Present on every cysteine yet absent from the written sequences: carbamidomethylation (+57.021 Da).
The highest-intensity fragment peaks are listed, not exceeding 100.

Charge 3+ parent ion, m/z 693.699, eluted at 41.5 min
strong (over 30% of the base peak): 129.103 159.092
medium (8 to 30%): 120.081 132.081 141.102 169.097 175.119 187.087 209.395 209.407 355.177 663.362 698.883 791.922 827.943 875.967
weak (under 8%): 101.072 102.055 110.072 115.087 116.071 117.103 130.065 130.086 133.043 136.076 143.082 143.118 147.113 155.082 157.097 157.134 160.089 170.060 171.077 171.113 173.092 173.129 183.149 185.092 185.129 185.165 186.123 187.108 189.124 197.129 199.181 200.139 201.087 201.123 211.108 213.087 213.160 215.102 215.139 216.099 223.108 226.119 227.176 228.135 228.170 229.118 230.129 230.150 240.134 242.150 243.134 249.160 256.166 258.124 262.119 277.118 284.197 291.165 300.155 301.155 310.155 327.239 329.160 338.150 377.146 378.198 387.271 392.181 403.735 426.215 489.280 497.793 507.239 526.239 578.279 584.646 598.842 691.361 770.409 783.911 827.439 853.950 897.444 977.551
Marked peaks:
175.119,y1 +R
387.271,y3 +IV
497.793,y9 2+
598.842,y11 2+ +TT
663.362,y12 2+ +E
698.883,y13 2+ +A
791.922,y14 2+ +W
827.439,y15 2+ +A
875.967,y16 2+ +P
143.082,b2 +AA
329.160,b3 +W
426.215,b4 +P
977.551,y9-NH3
489.280,y9-NH3 2+
115.087,a2
300.155,TTP internal
355.177,AWP internal
102.055,Imm-E
159.092,Imm-W
827.943,y15 2+ iso1
Likeliest peptide: AAWPAWAETTPPARGEIVR (prob. 99%)
Chemical formula: C95H143N27O26
Monoisotopic mass: 2078.0698 Da
Explained intensity: 43%

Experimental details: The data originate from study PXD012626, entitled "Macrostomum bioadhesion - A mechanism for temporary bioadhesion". The sample was taken from Macrostomum lignano. Sample details: strain: DV1. Cleavage enzyme: trypsin. MS instrument: Q Exactive | fragmentation: HCD.